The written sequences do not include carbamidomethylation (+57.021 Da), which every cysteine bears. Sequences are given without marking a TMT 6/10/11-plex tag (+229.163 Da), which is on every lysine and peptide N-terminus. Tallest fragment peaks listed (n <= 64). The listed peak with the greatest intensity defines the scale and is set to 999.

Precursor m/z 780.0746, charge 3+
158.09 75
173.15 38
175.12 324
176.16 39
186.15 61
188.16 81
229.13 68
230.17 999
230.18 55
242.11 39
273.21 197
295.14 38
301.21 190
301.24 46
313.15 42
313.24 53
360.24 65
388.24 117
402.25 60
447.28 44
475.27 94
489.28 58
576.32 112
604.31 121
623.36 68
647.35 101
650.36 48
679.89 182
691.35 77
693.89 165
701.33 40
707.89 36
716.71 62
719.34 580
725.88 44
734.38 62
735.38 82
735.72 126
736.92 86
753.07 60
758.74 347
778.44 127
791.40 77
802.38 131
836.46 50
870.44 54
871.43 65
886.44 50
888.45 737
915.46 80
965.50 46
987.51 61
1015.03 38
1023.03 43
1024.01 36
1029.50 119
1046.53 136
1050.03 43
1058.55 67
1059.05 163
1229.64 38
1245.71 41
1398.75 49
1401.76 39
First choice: ASSEDM[Oxidation]LNKPGSASSGVAR, probability 0.99
Modified residues: oxidation on M6
Elemental formula: C90[13C]8H166N26[15N]2O35S
Calculated monoisotopic mass: 2337.2000 Da
Share of listed intensity explained: 71%
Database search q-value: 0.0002
Protein match: Sperm antigen with calponin homology and coiled-coil domains 1 (Specc1, A0A0G2K5D7)
Organism: Rattus norvegicus
Order not fixed by the main ion series: L7-N8, G16-A18
Ions assigned: {"175.12": "y1", "402.25": "y4", "489.28": "y5", "576.32": "y6", "647.35": "y7", "734.38": "y8", "791.40": "y9", "888.45": "y10", "1245.71": "y11", "623.36": "y11^2", "736.92": "y13^2", "301.21": "b1", "388.24": "b2", "475.27": "b3", "604.31": "b4", "719.34": "b5", "725.88": "b9^2", "158.09": "y1-NH3", "229.13": "y2-NH3", "870.44": "y10-H2O", "871.43": "y10-NH3", "701.33": "b5-H2O", "802.38": "b6-CH4SO", "915.46": "b7-CH4SO", "1029.50": "b8-CH4SO", "273.21": "a1", "360.24": "a2", "447.28": "a3", "691.35": "a5", "758.74": "precursor-CH4SO^3", "242.11": "internal-PGS", "313.15": "internal-PGSA", "230.17": "intact tag"}

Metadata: The sample was sourced from Rattus norvegicus. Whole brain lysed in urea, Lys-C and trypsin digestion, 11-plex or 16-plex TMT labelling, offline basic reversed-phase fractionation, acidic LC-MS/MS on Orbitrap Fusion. Sample conditions: material: whole brain. Proteolysis: trypsin. The measurements used Orbitrap Fusion as the mass spectrometer and HCD for fragmentation.